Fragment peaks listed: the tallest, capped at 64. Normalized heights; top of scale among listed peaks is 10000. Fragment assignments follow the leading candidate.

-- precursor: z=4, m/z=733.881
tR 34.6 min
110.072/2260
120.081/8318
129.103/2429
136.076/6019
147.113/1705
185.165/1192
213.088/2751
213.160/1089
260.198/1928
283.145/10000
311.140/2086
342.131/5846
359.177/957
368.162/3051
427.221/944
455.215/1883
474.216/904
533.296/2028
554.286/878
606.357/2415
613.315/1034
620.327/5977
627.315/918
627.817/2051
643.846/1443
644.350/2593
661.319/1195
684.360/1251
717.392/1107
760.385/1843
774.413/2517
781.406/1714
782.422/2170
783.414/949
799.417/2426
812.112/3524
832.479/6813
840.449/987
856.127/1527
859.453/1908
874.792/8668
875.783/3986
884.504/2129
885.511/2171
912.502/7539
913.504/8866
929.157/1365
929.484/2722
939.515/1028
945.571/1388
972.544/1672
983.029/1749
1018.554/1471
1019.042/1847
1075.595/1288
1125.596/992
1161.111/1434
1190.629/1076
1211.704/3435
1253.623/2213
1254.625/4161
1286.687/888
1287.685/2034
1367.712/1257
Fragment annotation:
y1+ +K: 147.113
y2+ +I: 260.198
y10+: 1211.704
y10++: 606.357
y17++: 939.515
y18++ +S: 983.029
y19++ +A: 1018.554
y22++ +GDL: 1161.111
y22+++: 774.413
y23+++ +L: 812.112
y25+++ +GM: 874.792
y26+++ +Y: 929.157
b2+ +FY: 311.140
b3+ +G: 368.162
b12+: 1254.625
b12++: 627.817
y1-H2O+: 129.103
a2+: 283.145
int(GMLG): 359.177
immonium H: 110.072
immonium F: 120.081
immonium Y: 136.076
y26+++ isotope: 929.484
Proposed peptide: FYGMLGDLASKADGSAHPLLEVRDEIK, 0.99
Mods: none; Share of listed intensity explained: 45%; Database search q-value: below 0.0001; Source protein: ATP synthase gamma chain (atpG, Q72E03); Protein positions: 49-75; Protein's organism: Nitratidesulfovibrio vulgaris; Neutral mass: 2931.495 Da; Order taken from the database: G6-L8, K11-A12, D13-H17, P18-E25
Likely co-fragmented peptide: IMRPDVSLPDEIVISSGEIK, 3+, precursor 733.40. Ions: y5+ 533.296, b5+ 613.315, y6+ 620.327, b7+ 799.417, y8+ 832.479, b8+ 912.502, y9+ 945.571, b11+ 1253.623, y12+ 1286.687

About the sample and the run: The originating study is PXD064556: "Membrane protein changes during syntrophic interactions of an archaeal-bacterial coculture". The study's record names Nitratidesulfovibrio vulgaris str. Hildenborough and Methanococcus maripaludis S2. Experimental condition: material: whole cells; medium: CCMA medium, anaerobic, 37 °C; time: stationary phase. The digestion used trypsin. Fragmentation: HCD; instrument: Orbitrap Exploris 480.